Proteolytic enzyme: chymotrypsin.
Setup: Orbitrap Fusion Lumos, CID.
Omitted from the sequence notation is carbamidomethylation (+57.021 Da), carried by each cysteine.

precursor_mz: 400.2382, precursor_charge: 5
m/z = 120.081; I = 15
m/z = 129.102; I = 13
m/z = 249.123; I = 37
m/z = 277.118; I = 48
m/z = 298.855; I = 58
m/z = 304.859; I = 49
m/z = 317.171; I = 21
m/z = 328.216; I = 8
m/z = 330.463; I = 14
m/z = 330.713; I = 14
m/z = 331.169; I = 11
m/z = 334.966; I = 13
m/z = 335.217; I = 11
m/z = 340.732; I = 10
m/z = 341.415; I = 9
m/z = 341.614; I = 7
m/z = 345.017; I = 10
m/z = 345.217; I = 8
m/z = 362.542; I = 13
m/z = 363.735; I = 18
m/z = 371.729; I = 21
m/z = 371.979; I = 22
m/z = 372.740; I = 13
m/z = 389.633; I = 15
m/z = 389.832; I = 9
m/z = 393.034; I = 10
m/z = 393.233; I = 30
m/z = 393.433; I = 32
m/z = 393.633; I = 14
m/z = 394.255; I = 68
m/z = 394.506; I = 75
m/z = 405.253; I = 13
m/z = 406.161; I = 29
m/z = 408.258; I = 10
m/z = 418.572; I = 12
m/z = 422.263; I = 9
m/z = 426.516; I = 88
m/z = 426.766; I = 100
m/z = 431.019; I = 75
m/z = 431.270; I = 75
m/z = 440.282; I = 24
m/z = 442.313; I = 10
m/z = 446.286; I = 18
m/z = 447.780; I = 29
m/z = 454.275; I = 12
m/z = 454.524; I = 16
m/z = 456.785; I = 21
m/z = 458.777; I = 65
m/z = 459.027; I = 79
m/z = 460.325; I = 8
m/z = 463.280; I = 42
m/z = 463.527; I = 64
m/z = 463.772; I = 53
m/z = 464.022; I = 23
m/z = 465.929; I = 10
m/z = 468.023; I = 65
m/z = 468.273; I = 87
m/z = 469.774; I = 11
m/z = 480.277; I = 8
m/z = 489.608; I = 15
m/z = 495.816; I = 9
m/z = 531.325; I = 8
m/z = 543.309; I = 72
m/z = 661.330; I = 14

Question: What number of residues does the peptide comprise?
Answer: Peptide length = 19 residues.

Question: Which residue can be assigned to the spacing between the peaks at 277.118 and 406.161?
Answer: The residue matching the gap of 129.043 is glutamate (E), residue mass 129.043.

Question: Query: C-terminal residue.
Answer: K (lysine).

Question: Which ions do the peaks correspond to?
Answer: 460.325 -> y4 | 372.740 -> y8++ | 408.258 -> y9++ | 456.785 -> y10++ | 304.859 -> y10+++ | 446.286 -> y14+++ | 345.017 -> y17^5 | 277.118 -> b2 | 406.161 -> b3 | 661.330 -> b5 | 331.169 -> b5++ | 543.309 -> b9++ | 362.542 -> b9+++ | 418.572 -> b11+++ | 465.929 -> b13+++ | 489.608 -> b14+++ | 129.102 -> y1-H2O | 442.313 -> y4-H2O | 249.123 -> a2 | 120.081 -> F immonium | 345.217 -> y17^5 isotope

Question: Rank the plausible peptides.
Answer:
  FEERVPKAKPAAAAAGKKK, probability 99%